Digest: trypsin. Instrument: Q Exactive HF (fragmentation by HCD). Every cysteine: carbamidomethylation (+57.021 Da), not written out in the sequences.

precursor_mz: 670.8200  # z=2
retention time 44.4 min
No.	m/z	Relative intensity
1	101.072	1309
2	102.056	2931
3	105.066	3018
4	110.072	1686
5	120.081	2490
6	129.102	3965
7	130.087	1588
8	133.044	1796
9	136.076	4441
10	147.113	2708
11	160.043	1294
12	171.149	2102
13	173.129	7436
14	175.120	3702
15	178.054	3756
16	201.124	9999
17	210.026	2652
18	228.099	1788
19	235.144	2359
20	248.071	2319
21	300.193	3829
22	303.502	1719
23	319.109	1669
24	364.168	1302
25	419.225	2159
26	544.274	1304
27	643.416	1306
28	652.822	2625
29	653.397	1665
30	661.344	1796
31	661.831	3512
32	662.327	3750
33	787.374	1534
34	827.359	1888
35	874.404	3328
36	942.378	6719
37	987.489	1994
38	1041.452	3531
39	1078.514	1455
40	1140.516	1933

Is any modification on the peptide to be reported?
Yes, report deamidation on N5.

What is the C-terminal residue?
Lysine, i.e. K.

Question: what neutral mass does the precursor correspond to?
Take the m/z, subtract 1.00728, multiply what remains by 2, and you get 1339.625 Da.

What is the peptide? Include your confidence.
TVVVN(deam)GYGWCGK, probability 99%

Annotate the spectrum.
129.102 -> y1-H2O, 130.087 -> y1-NH3, 133.044 -> immonium C(cam), 136.076 -> immonium Y, 147.113 -> y1, 173.129 -> a2, 201.124 -> b2, 300.193 -> b3, 364.168 -> y3, 827.359 -> y7, 942.378 -> y8, 1041.452 -> y9, 1140.516 -> y10

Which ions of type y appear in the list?
y1, y3, y7, y8, y9 and y10.